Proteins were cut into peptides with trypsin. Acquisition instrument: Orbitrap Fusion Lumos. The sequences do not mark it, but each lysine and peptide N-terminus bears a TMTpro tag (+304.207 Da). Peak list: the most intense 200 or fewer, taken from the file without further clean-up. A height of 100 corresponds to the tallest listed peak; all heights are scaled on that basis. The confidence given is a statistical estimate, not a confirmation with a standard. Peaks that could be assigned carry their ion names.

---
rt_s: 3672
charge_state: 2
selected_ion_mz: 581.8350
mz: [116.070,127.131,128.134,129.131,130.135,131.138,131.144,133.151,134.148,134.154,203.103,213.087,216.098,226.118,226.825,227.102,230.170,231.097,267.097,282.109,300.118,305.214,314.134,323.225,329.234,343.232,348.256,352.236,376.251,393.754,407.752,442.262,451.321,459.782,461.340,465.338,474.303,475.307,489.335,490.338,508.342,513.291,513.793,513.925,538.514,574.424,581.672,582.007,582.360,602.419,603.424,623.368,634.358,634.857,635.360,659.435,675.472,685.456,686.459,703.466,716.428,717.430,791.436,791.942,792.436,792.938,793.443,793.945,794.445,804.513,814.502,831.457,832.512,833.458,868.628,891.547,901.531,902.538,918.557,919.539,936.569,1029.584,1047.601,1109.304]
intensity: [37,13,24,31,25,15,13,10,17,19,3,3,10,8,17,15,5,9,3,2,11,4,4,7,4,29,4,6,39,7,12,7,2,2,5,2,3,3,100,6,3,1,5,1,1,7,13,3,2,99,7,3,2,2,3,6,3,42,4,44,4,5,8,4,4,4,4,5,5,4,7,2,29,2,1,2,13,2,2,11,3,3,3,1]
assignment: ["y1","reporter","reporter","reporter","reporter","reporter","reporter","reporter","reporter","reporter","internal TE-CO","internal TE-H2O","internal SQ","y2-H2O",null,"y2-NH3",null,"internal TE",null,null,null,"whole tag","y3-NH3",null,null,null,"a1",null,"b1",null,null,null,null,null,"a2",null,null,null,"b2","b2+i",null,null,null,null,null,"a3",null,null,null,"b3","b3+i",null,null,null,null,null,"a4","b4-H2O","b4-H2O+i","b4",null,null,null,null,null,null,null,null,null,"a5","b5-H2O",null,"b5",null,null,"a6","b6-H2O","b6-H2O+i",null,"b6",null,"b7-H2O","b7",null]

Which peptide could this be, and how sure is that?
1. ALLTESQP (very high)

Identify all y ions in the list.
y1.

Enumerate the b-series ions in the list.
b1, b2, b3, b4, b5, b6 and b7.